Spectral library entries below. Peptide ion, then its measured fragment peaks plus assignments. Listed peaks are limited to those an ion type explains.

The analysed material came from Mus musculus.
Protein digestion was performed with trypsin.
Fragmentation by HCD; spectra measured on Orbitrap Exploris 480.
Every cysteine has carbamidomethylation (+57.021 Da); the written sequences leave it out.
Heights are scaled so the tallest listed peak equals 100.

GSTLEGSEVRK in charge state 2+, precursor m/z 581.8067
```text
129.102 (I=67) <y1-H2O>
187.144 (I=22) <internal TL-CO>
215.139 (I=14) <internal TL>
228.098 (I=52) <b3-H2O>
246.108 (I=13) <b3>
341.183 (I=9) <b4-H2O>
402.283 (I=13) <y3>
459.258 (I=8) <y8(2+)>
500.777 (I=8) <y9-H2O(2+)>
618.354 (I=13) <y5>
675.377 (I=98) <y6>
786.409 (I=16) <y7-H2O>
804.420 (I=100) <y7>
917.511 (I=27) <y8>
```
Match probability: 0.99

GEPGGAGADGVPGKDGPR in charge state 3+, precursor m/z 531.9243
```text
155.081 (I=10) <internal PG>
158.092 (I=8) <y1-NH3>
159.076 (I=16) <a2>
175.119 (I=52) <y1>
186.123 (I=11) <internal GK>
187.072 (I=9) <b2>
212.103 (I=9) <internal PGG>
283.141 (I=7) <internal PGGA>
329.195 (I=46) <y3>
363.698 (I=56) <y7(2+)>
469.904 (I=8) <y16(3+)>
526.225 (I=10) <b7>
629.336 (I=17) <y6>
655.827 (I=8) <y15(2+)>
726.387 (I=100) <y7>
882.476 (I=11) <y9>
997.507 (I=8) <y10>
```
Match probability: 0.99